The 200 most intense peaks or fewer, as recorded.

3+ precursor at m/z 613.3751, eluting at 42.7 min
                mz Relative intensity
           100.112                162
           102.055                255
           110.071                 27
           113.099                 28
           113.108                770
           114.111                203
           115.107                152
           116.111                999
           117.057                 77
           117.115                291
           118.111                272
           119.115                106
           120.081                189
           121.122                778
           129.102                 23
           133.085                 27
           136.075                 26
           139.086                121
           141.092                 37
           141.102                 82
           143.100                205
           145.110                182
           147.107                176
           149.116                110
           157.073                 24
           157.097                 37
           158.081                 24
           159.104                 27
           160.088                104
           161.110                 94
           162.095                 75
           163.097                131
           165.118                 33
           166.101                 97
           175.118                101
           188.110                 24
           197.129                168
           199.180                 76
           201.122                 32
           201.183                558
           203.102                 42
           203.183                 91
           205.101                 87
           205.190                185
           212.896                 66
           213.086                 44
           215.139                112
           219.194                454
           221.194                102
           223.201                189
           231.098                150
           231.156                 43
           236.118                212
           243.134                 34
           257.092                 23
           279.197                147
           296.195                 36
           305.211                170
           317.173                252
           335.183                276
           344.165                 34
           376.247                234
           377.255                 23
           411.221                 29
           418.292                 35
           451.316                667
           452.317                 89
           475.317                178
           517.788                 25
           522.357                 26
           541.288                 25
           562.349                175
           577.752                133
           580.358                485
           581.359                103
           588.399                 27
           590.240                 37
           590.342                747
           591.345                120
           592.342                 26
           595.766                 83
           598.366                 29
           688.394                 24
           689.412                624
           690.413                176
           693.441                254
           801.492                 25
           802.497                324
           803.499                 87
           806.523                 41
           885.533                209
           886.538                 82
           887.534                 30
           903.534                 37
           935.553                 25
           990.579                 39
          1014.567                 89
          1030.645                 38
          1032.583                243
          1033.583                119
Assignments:
451.316 → y1 +K[iTRAQ8plex]
580.358 → y2 +E
693.441 → y3 +L
806.523 → y4 +L
376.247 → b1 +[iTRAQ8plex]-A
475.317 → b2 +V
590.342 → b3 +D
689.412 → b4 +V
802.497 → b5 +I
903.534 → b6 +T
1032.583 → b7 +E
885.533 → b6-H2O
1014.567 → b7-H2O
562.349 → a3
197.129 → internal-IT-H2O
203.102 → internal-TE-CO
213.086 → internal-TE-H2O
215.139 → internal-IT
231.098 → internal-TE
243.134 → internal-EL
102.055 → immonium E
305.211 → whole tag
113.108 → reporter ion
114.111 → reporter ion
115.107 → reporter ion
116.111 → reporter ion
117.115 → reporter ion
118.111 → reporter ion
119.115 → reporter ion
121.122 → reporter ion
452.317 → y1 M+1
581.359 → y2 M+1
591.345 → b3 M+1
690.413 → b4 M+1
803.499 → b5 M+1
886.538 → b6-H2O M+1
887.534 → b6-H2O M+2
1033.583 → b7 M+1
Proposed sequence: [iTRAQ8plex]-AVDVITELLEK[iTRAQ8plex]
Posterior probability: 99%
Modifications: an iTRAQ 8-plex tag on the N-terminus and an iTRAQ 8-plex tag on K11 | Calculated mass: 1837.1022 Da | Error: +0.7 ppm | Intensity explained: 63% | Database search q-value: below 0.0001 | Source protein: Secernin 3 (A0A3Q1F5J8) | Position in protein: 125-135 | Observed mass: 1837.103 Da | Residues the ladder does not order: none

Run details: Sample from Acanthochromis polyacanthus. Digestion of the proteins employed trypsin. Spectra were acquired on Q Exactive HF.